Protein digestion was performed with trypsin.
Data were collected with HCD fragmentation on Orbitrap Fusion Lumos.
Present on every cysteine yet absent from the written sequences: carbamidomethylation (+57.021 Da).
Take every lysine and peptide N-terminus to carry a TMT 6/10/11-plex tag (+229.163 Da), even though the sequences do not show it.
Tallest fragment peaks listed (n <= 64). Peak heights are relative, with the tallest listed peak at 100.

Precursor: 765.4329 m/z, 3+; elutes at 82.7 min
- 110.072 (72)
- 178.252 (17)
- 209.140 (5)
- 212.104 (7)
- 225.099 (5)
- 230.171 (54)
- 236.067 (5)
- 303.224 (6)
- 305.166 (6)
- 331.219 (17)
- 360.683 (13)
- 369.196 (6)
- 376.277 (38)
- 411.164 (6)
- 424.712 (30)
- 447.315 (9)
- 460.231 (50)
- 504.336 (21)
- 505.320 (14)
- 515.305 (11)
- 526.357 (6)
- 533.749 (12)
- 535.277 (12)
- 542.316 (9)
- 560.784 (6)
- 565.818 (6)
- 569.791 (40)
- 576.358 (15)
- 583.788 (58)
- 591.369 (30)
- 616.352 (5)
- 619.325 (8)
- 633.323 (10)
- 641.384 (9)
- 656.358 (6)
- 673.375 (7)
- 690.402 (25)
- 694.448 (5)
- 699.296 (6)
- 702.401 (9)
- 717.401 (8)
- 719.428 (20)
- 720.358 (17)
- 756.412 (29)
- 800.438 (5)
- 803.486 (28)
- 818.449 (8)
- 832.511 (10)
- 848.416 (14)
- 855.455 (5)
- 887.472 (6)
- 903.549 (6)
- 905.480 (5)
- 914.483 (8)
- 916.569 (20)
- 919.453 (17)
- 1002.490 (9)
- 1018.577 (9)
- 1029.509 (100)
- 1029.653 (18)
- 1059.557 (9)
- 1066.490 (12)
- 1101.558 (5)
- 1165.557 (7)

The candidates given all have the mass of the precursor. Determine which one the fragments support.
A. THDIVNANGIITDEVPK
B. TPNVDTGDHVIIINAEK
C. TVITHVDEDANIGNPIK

TPNVDTGDHVIIINAEK, labeled B.

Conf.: high, 99%
What each peak is: 110.072 = imm(H) | 212.104 = internal PN | 230.171 = tag ion | 303.224 = a(1) | 331.219 = b(1) | 376.277 = y(1) | 411.164 = internal TGDH | 505.320 = y(2) | 542.316 = b(3) | 576.358 = y(3) | 583.788 = b(9)²⁺ | 633.323 = b(10)²⁺ | 641.384 = b(4) | 673.375 = y(4)-NH3 | 690.402 = y(4) | 756.412 = b(5) | 803.486 = y(5) | 818.449 = y(13)-H2O²⁺ | 914.483 = b(7) | 916.569 = y(6) | 1029.509 = b(8) | 1029.653 = y(7)